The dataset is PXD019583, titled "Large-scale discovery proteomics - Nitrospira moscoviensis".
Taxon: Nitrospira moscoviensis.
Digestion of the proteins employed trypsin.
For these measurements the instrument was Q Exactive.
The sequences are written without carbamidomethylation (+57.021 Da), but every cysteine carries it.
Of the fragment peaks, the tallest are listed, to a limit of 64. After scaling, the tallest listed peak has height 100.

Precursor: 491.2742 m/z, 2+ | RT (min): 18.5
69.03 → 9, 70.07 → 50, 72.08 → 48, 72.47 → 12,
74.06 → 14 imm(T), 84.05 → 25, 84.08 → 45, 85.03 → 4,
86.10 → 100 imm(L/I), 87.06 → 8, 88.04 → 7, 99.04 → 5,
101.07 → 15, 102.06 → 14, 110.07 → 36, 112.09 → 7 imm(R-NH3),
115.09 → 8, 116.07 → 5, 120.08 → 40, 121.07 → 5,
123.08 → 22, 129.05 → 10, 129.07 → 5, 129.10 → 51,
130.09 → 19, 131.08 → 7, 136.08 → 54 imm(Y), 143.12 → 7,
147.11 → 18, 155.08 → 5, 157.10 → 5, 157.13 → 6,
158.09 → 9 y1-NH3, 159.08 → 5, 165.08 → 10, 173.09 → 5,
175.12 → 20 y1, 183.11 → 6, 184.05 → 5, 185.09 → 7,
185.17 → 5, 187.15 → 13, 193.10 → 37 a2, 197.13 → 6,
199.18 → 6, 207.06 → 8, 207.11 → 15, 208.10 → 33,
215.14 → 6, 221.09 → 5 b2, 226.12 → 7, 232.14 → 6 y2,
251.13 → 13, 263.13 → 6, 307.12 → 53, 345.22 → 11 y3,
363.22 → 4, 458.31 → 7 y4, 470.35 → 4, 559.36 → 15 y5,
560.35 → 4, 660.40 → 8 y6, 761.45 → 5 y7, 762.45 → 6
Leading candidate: GYTTTILGR (0.99)
Mods: none
Formula: C43H72N12O14
Precursor mass error: +4.8 ppm
Bonds covered: 7 of 8
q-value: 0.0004
Protein match: DNA polymerase I (polA, A0A0K2GIU7)
Protein positions: 759-767
Protein's organism: Nitrospira moscoviensis
Order not fixed by the main ion series: G1-Y2